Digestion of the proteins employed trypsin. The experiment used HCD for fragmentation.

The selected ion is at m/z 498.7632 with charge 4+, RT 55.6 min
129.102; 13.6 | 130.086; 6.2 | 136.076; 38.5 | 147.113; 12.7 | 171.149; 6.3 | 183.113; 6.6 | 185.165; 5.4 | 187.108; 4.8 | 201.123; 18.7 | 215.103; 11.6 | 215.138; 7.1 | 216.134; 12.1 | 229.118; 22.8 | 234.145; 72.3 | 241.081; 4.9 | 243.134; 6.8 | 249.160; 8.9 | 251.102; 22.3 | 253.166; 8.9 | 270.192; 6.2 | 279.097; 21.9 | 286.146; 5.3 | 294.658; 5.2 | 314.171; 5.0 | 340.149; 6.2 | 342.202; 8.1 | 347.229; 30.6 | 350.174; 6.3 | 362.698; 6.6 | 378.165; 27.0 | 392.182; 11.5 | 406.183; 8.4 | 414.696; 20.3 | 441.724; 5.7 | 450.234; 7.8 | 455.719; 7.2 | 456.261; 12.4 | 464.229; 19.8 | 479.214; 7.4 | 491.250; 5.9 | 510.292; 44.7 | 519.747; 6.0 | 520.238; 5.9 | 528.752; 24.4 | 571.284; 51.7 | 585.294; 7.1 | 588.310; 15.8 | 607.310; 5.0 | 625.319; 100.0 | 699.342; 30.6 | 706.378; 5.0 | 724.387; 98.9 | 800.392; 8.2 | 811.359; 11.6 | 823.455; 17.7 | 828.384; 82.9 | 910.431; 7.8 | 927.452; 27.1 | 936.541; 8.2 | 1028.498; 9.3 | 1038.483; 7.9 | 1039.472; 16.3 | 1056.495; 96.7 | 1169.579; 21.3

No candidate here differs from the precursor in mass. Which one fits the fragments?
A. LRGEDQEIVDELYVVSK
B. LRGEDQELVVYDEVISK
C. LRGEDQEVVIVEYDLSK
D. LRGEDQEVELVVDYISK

D fits best.

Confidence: 0.99
Assignments:
m/z 147.11: y1+
m/z 234.15: y2+
m/z 347.23: y3+
m/z 510.29: y4+
m/z 625.32: y5+
m/z 724.39: y6+
m/z 362.70: y6++
m/z 823.46: y7+
m/z 936.54: y8+
m/z 270.19: b2+
m/z 456.26: b4+
m/z 571.28: b5+
m/z 286.15: b5++
m/z 699.34: b6+
m/z 350.17: b6++
m/z 828.38: b7+
m/z 414.70: b7++
m/z 927.45: b8+
m/z 464.23: b8++
m/z 1056.50: b9+
m/z 528.75: b9++
m/z 1169.58: b10+
m/z 585.29: b10++
m/z 129.10: y1-H2O+
m/z 130.09: y1-NH3+
m/z 216.13: y2-H2O+
m/z 607.31: y5-H2O+
m/z 706.38: y6-H2O+
m/z 253.17: b2-NH3+
m/z 811.36: b7-NH3+
m/z 406.18: b7-NH3++
m/z 910.43: b8-NH3+
m/z 455.72: b8-NH3++
m/z 1038.48: b9-H2O+
m/z 1039.47: b9-NH3+
m/z 519.75: b9-H2O++
m/z 520.24: b9-NH3++
m/z 800.39: a7+
m/z 1028.50: a9+
m/z 183.11: int IS-H2O
m/z 187.11: int VD-CO
m/z 201.12: int IS
m/z 215.10: int VD
m/z 215.14: int EL-CO
m/z 229.12: int EV
m/z 243.13: int EL
m/z 251.10: int DY-CO
m/z 279.10: int DY
m/z 314.17: int VVD
m/z 342.20: int VEL
m/z 378.17: int VDY
m/z 392.18: int DYI
m/z 479.21: int DYIS
m/z 491.25: int VDYI
m/z 136.08: Y immonium